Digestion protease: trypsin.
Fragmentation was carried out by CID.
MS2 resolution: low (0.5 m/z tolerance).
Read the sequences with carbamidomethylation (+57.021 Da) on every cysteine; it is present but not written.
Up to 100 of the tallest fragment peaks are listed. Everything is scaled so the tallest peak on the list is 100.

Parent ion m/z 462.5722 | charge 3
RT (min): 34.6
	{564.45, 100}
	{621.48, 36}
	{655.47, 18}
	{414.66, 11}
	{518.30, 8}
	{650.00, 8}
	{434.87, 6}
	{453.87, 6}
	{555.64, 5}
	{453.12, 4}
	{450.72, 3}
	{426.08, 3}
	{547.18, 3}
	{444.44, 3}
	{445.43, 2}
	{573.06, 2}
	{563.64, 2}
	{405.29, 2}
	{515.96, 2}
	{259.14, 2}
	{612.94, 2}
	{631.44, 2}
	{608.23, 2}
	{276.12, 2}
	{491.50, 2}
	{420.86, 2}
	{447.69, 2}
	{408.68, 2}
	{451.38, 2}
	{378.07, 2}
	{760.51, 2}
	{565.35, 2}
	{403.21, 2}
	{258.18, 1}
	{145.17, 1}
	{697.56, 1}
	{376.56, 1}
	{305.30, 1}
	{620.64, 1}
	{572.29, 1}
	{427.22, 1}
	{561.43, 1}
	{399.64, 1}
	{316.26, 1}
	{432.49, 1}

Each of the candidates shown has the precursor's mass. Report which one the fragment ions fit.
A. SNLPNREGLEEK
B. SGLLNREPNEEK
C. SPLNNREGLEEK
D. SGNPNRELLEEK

Candidate D, SGNPNRELLEEK. Matched b and y ions per candidate: 8 for A, 11 for B, 8 for C and 17 for D.

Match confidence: 0.99
Identified fragments: 405.29 is y3, 414.66 is y10^3, 434.87 is b8^2, 453.12 is b5-NH3, 515.96 is y8^2, 518.30 is y4, 564.45 is y9^2, 621.48 is y10^2, 650.00 is y11^2